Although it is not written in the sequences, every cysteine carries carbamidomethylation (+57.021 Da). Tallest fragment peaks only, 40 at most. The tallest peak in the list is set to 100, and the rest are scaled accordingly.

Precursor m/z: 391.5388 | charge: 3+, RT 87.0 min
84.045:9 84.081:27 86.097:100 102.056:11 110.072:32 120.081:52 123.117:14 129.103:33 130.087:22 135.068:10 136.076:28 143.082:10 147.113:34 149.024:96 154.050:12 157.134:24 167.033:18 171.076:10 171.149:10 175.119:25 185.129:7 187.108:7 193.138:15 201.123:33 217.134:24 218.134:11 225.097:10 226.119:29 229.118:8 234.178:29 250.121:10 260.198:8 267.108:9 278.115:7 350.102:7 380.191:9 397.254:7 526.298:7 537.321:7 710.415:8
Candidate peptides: {"SM[Oxidation]DLAIEHLK": "99%"}
PTMs: oxidation on M2
Elemental formula: C50H85N13O17S
Cleavages seen: 6 of 9
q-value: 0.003
Protein match: Isobutyryl-CoA dehydrogenase, mitochondrial (acdh-9, Q95YB2)
Location: 279-288
Protein's organism: Caenorhabditis elegans
Observed mass: 1171.595 Da
Order not shown by the fragments: S1-D3, A5-I6
Explained peaks:
| m/z | ion |
|---|---|
| 84.045 | imm E-H2O |
| 84.081 | imm K-NH3 |
| 86.097 | imm L/I |
| 102.056 | imm E |
| 110.072 | imm H |
| 129.103 | y1-H2O |
| 130.087 | y1-NH3 |
| 147.113 | y1 |
| 171.076 | b2-CH4SO |
| 260.198 | y2 |
| 350.102 | b3 |
| 380.191 | int IEH |
| 397.254 | y3 |
| 526.298 | y4 |
| 710.415 | y6 |

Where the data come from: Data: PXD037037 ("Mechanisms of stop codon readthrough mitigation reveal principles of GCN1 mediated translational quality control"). Organisms in this study: Caenorhabditis elegans and Homo sapiens. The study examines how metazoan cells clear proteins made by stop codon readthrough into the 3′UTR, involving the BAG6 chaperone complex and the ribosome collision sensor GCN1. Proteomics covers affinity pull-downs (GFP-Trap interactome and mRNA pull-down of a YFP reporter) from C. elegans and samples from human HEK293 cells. The protein sample was treated with trypsin for digestion. Fragmentation: HCD; instrument: Q Exactive HF.